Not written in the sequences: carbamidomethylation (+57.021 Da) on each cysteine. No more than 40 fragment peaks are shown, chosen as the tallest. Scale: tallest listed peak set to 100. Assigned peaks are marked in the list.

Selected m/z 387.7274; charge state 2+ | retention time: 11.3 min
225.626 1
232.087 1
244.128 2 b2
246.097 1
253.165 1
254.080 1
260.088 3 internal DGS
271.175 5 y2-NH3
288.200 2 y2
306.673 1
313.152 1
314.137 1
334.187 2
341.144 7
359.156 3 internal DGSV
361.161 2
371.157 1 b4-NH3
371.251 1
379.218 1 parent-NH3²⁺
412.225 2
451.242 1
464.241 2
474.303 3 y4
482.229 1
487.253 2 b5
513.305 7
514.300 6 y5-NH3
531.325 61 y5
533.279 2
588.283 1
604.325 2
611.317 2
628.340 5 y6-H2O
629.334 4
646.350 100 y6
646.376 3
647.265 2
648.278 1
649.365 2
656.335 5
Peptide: KDGSVIR
Conf.: confident
Modified residues: none | Elemental formula: C32H59N11O11 | Calculated monoisotopic mass: 773.4396 Da | Precursor mass error: +0.9 ppm | Share of listed intensity explained: 76% | From protein: Large ribosomal subunit protein uL14 (rplN, B8H4E4) | Organism: Caulobacter vibrioides

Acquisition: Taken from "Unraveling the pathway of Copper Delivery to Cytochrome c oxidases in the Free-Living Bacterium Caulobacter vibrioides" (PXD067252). The sample is from Caulobacter vibrioides NA1000. Sample details: strain: NA1000; material: whole cells. Proteolysis was carried out with trypsin. The data come from timsTOF Pro.